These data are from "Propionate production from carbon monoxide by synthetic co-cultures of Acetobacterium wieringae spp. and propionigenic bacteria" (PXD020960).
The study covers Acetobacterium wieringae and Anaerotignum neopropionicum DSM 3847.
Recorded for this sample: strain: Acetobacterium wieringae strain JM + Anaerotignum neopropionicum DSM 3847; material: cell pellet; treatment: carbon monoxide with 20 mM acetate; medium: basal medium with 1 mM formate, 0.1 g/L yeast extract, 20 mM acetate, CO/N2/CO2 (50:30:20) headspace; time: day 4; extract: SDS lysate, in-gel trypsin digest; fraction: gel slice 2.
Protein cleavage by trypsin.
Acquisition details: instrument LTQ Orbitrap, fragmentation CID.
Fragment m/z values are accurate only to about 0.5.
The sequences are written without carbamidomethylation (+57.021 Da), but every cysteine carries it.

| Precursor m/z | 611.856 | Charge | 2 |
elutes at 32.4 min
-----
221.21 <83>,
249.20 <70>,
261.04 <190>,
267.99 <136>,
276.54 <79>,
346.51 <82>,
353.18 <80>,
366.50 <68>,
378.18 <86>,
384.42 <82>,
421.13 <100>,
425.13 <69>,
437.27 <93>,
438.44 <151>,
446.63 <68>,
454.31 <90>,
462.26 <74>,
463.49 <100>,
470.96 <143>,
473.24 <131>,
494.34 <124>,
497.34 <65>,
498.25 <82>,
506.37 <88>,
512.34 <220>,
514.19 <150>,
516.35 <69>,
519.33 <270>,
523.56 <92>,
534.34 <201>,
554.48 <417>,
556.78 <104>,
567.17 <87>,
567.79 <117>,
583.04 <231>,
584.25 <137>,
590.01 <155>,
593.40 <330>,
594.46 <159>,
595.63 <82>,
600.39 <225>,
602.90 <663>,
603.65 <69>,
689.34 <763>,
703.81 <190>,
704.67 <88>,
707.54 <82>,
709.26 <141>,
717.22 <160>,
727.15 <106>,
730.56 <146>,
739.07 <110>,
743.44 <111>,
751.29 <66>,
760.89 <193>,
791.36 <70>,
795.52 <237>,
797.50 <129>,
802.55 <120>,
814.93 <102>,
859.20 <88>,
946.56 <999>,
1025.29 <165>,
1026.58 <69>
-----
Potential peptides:
* YLSGIVAGLTTK	0.99
PTMs: none
Theoretical neutral mass: 1221.6969 Da
Bonds covered: 5 of 11
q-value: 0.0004
From protein: BMP family ABC transporter substrate-binding protein (ACWI_25320, A0A1F2PES9)
Protein positions: 145-156
Protein's organism: Acetobacterium wieringae
Neutral mass: 1221.697 Da
Residues the ladder does not order: Y1-L2, S3-G4, V6-A7, L9-K12
Fragment ions: 462.26 = y4, 519.33 = y5 +G, 689.34 = y7 +VA, 802.55 = y8 +I, 946.56 = y10 +SG, 421.13 = b4, 534.34 = b5 +I, 516.35 = b5-H2O, 743.44 = b8-H2O, 249.20 = a2, 506.37 = a5, 602.90 = precursor-H2O++